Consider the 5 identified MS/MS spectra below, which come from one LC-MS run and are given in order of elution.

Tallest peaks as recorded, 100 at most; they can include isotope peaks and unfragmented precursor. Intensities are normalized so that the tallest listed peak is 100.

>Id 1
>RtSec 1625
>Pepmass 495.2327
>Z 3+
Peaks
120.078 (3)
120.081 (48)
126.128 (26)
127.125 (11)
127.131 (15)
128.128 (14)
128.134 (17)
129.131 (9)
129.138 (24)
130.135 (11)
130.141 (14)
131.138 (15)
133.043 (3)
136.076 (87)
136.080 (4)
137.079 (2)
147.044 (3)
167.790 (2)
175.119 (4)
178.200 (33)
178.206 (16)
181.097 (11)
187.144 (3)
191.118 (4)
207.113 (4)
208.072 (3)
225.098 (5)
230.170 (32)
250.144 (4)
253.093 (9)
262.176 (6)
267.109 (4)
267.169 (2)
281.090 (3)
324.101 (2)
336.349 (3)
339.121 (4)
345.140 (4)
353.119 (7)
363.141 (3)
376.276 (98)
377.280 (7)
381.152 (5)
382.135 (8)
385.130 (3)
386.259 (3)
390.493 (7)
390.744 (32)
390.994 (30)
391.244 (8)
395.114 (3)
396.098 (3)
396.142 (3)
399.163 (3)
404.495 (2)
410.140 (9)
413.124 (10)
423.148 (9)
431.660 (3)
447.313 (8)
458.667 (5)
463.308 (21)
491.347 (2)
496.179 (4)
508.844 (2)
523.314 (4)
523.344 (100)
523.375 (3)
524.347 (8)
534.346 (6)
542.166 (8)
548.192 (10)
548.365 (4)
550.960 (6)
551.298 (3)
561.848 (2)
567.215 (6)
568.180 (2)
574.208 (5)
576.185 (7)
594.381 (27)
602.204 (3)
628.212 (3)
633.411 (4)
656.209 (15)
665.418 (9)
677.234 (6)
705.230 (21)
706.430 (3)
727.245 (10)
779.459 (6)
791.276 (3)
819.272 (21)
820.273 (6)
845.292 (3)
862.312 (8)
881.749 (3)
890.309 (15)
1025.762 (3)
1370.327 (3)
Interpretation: YC[+57.0215]DHENAAFK[+229.1629]
Match probability: 99%
Alternative assignments: n/a
Calculated monoisotopic mass: 1482.6765 Da; Order not shown by the fragments: Y1-C2, D3-H4
Ion assignments:
120.081  F immonium
126.128  reporter
127.125  reporter
127.131  reporter
128.128  reporter
128.134  reporter
129.131  reporter
129.138  reporter
130.135  reporter
130.141  reporter
131.138  reporter
133.043  C(cam) immonium
136.076  Y immonium
137.079  Y immonium iso1
225.098  int. DH-CO
230.170  intact tag
253.093  int. DH
262.176  y2++
267.109  int. HE
324.101  b2
353.119  b5++
363.141  int. HEN-H2O
376.276  y1
377.280  y1 iso1
381.152  int. HEN
382.135  int. DHE
410.140  b6++
413.124  int. C[+57.0215]DH
496.179  int. DHEN
523.344  y2
524.347  y2 iso1
542.166  int. C[+57.0215]DHE
548.192  a4
576.185  b4
594.381  y3
665.418  y4
677.234  a5
705.230  b5
779.459  y5
791.276  a6
819.272  b6
820.273  b6 iso1
862.312  a7
890.309  b7

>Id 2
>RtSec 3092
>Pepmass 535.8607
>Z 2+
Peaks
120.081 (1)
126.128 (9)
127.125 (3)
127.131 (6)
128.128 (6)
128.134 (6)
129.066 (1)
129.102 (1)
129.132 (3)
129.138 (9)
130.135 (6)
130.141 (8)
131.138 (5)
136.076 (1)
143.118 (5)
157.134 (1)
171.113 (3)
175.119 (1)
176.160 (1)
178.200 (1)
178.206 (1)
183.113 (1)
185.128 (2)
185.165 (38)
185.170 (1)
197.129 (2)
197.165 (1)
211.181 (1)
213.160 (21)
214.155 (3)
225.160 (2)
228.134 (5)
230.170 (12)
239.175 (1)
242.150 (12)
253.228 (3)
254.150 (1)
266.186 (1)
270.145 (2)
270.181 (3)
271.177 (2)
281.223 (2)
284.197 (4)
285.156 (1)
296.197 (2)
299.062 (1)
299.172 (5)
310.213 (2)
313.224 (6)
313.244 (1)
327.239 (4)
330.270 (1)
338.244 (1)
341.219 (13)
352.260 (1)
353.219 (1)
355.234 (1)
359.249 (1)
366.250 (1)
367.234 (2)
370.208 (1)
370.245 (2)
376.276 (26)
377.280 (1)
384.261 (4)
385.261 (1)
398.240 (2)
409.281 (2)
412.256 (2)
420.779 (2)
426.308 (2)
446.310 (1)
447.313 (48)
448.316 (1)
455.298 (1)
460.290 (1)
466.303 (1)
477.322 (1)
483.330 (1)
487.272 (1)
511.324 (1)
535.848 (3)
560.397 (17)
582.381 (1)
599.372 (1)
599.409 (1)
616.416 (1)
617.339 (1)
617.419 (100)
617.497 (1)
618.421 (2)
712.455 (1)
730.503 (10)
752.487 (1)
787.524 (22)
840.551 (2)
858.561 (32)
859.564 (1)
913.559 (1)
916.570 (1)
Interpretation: VIAGIGLAK[+229.1629]
Match probability: 99%
Alternative assignments: n/a
Calculated monoisotopic mass: 1069.7062 Da; Order not shown by the fragments: V1-I2
Ion assignments:
126.128  reporter
127.125  reporter
127.131  reporter
128.128  reporter
128.134  reporter
129.066  int. AG
129.132  reporter
129.138  reporter
130.135  reporter
130.141  reporter
131.138  reporter
143.118  int. GI-CO
157.134  int. IA-CO
171.113  int. GI
185.128  int. IA
185.165  a2
213.160  b2
228.134  int. GIG
230.170  intact tag
242.150  int. IAG
266.186  b3-H2O
284.197  b3
299.172  int. AGIG
313.224  a4
341.219  b4
355.234  int. IAGI
359.249  y1-NH3
376.276  y1
377.280  y1 iso1
447.313  y2
448.316  y2 iso1
483.330  a6
511.324  b6
560.397  y3
599.409  y4-H2O
617.419  y4
618.421  y4 iso1
730.503  y5
787.524  y6
858.561  y7
859.564  y7 iso1

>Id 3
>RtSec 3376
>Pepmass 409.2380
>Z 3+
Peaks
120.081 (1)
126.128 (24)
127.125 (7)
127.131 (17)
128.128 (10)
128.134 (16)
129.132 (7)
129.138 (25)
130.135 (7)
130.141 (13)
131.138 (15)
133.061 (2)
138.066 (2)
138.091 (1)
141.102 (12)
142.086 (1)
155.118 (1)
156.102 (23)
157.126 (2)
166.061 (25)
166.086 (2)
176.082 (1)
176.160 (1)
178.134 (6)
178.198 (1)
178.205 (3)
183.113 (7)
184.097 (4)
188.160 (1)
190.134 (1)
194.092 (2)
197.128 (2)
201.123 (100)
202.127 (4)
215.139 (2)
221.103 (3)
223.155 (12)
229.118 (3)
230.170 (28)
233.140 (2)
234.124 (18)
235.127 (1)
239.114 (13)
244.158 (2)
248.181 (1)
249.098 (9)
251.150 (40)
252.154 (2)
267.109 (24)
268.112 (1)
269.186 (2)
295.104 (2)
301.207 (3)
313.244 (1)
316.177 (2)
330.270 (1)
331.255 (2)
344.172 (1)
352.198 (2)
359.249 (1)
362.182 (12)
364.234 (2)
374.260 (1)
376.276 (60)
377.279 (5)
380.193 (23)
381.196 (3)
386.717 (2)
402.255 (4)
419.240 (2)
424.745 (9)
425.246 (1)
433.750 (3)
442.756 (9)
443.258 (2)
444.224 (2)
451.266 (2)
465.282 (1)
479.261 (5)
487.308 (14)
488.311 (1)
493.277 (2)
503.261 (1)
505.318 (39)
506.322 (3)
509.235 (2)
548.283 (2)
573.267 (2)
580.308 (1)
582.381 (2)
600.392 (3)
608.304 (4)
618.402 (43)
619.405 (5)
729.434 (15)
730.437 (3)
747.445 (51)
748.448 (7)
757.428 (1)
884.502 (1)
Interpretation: DIIHELEK[+229.1629]
Match probability: 99%
Alternative assignments: n/a
Calculated monoisotopic mass: 1224.6917 Da; Order not shown by the fragments: D1-I2
Ion assignments:
126.128  reporter
127.125  reporter
127.131  reporter
128.128  reporter
128.134  reporter
129.132  reporter
129.138  reporter
130.135  reporter
130.141  reporter
131.138  reporter
201.123  a2
202.127  a2 iso1
223.155  int. IH-CO
229.118  b2
230.170  intact tag
239.114  int. HE-CO
244.158  y2-H2O++
249.098  int. HE-H2O
251.150  int. IH
252.154  int. IH iso1
267.109  int. HE
268.112  int. HE iso1
359.249  y1-NH3
362.182  int. IHE-H2O
364.234  int. IIH
376.276  y1
377.279  y1 iso1
380.193  int. IHE
381.196  int. IHE iso1
433.750  y5-H2O++
442.756  y5++
443.258  y5++ iso1
451.266  a4
479.261  b4
487.308  y2-H2O
488.311  y2-H2O iso1
493.277  int. IIHE
505.318  y2
506.322  y2 iso1
509.235  int. HELE
580.308  a5
600.392  y3-H2O
608.304  b5
618.402  y3
619.405  y3 iso1
729.434  y4-H2O
730.437  y4-H2O iso1
747.445  y4
748.448  y4 iso1
884.502  y5

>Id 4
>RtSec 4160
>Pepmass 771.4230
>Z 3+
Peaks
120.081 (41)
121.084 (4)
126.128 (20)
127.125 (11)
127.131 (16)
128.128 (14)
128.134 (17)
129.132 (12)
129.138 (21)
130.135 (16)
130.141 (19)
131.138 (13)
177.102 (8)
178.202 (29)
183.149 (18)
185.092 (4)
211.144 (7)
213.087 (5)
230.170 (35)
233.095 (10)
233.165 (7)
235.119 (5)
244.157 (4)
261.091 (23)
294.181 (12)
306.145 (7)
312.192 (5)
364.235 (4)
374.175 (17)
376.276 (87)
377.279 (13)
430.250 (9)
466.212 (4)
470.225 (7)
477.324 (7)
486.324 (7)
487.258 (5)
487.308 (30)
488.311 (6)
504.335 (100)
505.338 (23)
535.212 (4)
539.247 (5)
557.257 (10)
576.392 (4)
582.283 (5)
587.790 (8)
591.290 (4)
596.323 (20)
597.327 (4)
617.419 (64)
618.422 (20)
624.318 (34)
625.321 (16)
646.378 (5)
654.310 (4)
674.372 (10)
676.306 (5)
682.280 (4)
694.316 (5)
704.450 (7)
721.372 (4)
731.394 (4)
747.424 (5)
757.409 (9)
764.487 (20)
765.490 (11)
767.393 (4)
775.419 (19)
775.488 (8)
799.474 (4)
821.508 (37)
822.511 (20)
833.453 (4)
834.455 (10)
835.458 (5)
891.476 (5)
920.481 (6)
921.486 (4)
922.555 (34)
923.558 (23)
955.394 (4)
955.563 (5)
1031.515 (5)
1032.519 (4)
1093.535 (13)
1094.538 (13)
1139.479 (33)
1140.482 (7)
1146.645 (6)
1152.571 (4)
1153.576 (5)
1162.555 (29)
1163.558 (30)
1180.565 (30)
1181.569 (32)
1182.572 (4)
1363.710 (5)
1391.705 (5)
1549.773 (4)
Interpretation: MELLHPLGSDSPITGFLQK[+229.1629]
Match probability: 99%
Alternative assignments: n/a
Calculated monoisotopic mass: 2311.2449 Da; Order not shown by the fragments: M1-E2, S9-D10, P12-I13
Ion assignments:
120.081  F immonium
121.084  F immonium iso1
126.128  reporter
127.125  reporter
127.131  reporter
128.128  reporter
128.134  reporter
129.132  reporter
129.138  reporter
130.135  reporter
130.141  reporter
131.138  reporter
183.149  int. PL-CO
185.092  int. SP
211.144  int. PL
230.170  intact tag
233.095  a2
235.119  int. HP
244.157  y2-NH3++
261.091  b2
294.181  int. PIT-H2O
306.145  int. TGF
312.192  int. PIT
364.235  int. LLH
374.175  b3
376.276  y1
377.279  y1 iso1
470.225  int. PLGSD
486.324  y2-H2O
487.258  b4
487.308  y2-NH3
488.311  y2-NH3 iso1
504.335  y2
505.338  y2 iso1
557.257  int. PLGSDS
596.323  a5
597.327  a5 iso1
617.419  y3
618.422  y3 iso1
624.318  b5
625.321  b5 iso1
721.372  b6
731.394  y12-NH3++
764.487  y4
765.490  y4 iso1
821.508  y5
822.511  y5 iso1
834.455  b7
835.458  b7 iso1
891.476  b8
922.555  y6
923.558  y6 iso1
1093.535  b10
1094.538  b10 iso1
1152.571  a11
1153.576  a11 iso1
1162.555  b11-H2O
1163.558  b11-H2O iso1
1180.565  b11
1181.569  b11 iso1
1182.572  b11 iso2

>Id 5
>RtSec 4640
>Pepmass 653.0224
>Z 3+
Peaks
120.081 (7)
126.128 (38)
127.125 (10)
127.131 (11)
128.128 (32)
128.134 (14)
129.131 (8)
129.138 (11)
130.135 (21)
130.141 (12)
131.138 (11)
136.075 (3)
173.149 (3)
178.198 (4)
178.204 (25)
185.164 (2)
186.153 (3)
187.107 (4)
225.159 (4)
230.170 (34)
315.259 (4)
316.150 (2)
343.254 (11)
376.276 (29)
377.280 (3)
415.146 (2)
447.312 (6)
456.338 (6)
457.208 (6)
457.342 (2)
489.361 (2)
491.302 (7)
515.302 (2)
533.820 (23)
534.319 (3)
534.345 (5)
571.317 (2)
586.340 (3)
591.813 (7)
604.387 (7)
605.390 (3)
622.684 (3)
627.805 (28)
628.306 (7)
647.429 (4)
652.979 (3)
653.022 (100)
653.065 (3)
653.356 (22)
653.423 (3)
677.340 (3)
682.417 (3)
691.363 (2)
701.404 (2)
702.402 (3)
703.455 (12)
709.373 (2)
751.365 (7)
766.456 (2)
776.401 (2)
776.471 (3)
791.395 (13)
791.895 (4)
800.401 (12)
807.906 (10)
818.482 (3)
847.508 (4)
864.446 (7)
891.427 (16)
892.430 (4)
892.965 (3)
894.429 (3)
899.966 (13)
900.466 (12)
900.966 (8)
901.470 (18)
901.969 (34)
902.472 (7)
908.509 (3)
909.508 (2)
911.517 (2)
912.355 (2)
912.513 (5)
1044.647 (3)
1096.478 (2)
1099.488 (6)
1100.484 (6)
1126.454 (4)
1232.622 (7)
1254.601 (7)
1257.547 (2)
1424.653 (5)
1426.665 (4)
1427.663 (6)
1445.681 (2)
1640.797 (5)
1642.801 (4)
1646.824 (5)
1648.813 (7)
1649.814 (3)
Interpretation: [+229.1629]-LIC[+57.0215]C[+57.0215]DILDVLDK[+229.1629] with a sodium ion in place of a proton (+21.982 Da) (unlocalised)
Match probability: 90%
Alternative assignments: n/a
Ion assignments:
126.128  reporter
127.125  reporter
127.131  reporter
128.128  reporter
128.134  reporter
129.131  reporter
129.138  reporter
130.135  reporter
130.141  reporter
131.138  reporter
230.170  intact tag
315.259  a1
343.254  b1
376.276  y1
377.280  y1 iso1
456.338  b2
457.342  b2 iso1
491.302  y2
533.820  y7++
534.319  y7++ iso1
604.387  y3
605.390  y3 iso1
653.022  precursor+++
653.356  precursor+++ iso1
703.455  y4
751.365  y10++
776.401  b4
807.906  y11++
891.427  b5
892.430  b5 iso1
1254.601  b8

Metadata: The sample originates from Mus musculus. Sample details: run type: fraction series; material: liver; genotype: Hlcs floxed; time: 24 h fasted; tmt mix: eGFP-injected control and iCre-injected Hlcs liver knockout; fraction: 9. For digestion, trypsin was used. Measured on Orbitrap Fusion Lumos (HCD).